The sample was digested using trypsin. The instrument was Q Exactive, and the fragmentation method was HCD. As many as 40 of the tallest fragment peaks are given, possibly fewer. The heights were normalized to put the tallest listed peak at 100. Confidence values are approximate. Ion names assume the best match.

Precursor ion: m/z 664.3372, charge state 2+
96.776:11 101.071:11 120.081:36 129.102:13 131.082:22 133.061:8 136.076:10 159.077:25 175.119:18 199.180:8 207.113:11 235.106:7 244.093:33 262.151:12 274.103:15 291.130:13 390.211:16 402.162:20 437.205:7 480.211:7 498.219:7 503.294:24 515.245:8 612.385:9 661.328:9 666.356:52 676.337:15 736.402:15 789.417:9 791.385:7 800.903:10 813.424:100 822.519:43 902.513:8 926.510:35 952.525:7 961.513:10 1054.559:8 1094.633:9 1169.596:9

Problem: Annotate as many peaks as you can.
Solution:
| m/z | ion |
|---|---|
| 175.119 | y1 +R |
| 262.151 | y2 +S |
| 390.211 | y3 +Q |
| 503.294 | y4 +L |
| 666.356 | y5 +Y |
| 813.424 | y6 +F |
| 926.510 | y7 +L |
| 1054.559 | y8 +Q |
| 1169.596 | y9 +D |
| 159.077 | b2 +SA |
| 274.103 | b3 +D |
| 402.162 | b4 +Q |
| 515.245 | b5 +L |
| 498.219 | b5-NH3 |
| 131.082 | a2 |
| 244.093 | int. DQ |
| 101.071 | immonium Q |
| 120.081 | immonium F |
| 136.076 | immonium Y |

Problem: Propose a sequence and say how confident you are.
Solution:
* SADQLFYLQSR - 0.99

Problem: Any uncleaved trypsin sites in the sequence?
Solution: Missed sites: 0.

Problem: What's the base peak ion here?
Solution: m/z 813.424 corresponds to y6, i.e. the last 6 residues (FYLQSR), charge 1+.